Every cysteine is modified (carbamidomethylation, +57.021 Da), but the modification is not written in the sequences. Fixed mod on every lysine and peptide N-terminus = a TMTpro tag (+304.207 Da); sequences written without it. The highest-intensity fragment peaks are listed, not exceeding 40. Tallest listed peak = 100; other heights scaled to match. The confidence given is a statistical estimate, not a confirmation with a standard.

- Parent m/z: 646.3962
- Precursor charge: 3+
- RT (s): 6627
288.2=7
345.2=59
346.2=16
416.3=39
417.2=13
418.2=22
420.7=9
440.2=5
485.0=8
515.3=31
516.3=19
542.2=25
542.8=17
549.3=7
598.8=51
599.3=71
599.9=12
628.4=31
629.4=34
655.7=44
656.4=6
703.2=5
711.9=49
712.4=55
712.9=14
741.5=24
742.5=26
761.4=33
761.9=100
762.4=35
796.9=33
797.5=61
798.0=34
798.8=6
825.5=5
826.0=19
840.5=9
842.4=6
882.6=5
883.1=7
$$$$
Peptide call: LPEPVENLLLVAGLR, very strong
Monoisotopic mass: 1936.1682 Da
Backbone bonds with an ion: 8 of 14
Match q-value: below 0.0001
Protein match: Transcription-repair-coupling factor (mfd, A0ABY3WYM8)
Position in protein: 1087-1101
Species: Streptomyces formicae
Peak annotations:
y2 288.2
y3 345.2
y4 416.3
y4 iso1 417.2
b1 418.2
b5(2+) 420.7
y9(2+) 485.0
y5 or b2 515.3
b7(2+) 542.2
y10(2+) 549.3
b8(2+) or y11(2+) 598.8
y6 628.4
b9(2+) 655.7
y13(2+) or b10(2+) 711.9
y7 or b4 741.5
b11(2+) 761.9
b12(2+) 797.5
b13(2+) 826.0
b5 840.5

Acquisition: This sample is of Streptomyces formicae origin. Recorded for this sample: material: whole-cell biomass; medium: SFM agar; time: 5 days growth. Digestion protease: trypsin. The fragmentation method was CID, and the measurements were made on Orbitrap Eclipse. Low-resolution MS/MS; allow 0.5 m/z on fragment masses.